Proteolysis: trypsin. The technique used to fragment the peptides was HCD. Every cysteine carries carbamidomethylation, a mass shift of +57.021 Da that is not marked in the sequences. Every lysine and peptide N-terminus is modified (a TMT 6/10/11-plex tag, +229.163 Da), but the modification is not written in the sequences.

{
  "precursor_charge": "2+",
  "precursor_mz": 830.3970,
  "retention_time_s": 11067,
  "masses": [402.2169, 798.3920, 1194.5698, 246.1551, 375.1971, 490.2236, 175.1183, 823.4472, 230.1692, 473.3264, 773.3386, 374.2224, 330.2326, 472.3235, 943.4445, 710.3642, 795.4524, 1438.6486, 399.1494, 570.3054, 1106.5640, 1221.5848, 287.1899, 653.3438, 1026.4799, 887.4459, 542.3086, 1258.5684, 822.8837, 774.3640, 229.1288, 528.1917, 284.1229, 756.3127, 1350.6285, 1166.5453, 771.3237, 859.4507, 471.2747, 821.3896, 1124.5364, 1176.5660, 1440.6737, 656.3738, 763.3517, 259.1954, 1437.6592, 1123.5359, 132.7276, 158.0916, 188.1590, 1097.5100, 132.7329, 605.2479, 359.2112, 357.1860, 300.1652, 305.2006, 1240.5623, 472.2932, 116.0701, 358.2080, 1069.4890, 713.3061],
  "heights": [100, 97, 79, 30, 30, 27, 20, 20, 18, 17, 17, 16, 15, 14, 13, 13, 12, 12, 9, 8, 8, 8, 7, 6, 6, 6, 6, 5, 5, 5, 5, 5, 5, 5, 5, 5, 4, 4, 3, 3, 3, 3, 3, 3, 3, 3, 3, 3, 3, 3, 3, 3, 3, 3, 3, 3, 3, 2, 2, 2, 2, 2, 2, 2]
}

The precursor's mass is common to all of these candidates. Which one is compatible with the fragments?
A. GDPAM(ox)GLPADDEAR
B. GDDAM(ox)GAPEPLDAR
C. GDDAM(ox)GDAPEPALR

Chosen: A (GDPAM(ox)GLPADDEAR).

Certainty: 99%
Peak labels:
mz,ion
158.0916,y1-NH3
175.1183,y1
229.1288,y2-NH3
230.1692,tag ion
246.1551,y2
259.1954,a1
284.1229,DPA internal
287.1899,b1
357.1860,y3-H2O
374.2224,a2
375.1971,y3
399.1494,PADD internal
402.2169,b2
471.2747,a3
490.2236,y4
528.1917,PADDE internal
542.3086,a4
570.3054,b4
605.2479,y5
653.3438,b5-CH4SO
710.3642,b6-CH4SO
756.3127,y7-NH3
773.3386,y7
774.3640,b6
798.3920,prec-CH4SO^2+
821.3896,prec-H2O^2+
823.4472,b7-CH4SO
859.4507,a7
887.4459,b7
943.4445,y9
1026.4799,y10-CH4SO
1106.5640,b10-CH4SO
1194.5698,y12-CH4SO
1221.5848,b11-CH4SO
1240.5623,y12-H2O
1258.5684,y12
1350.6285,b12-CH4SO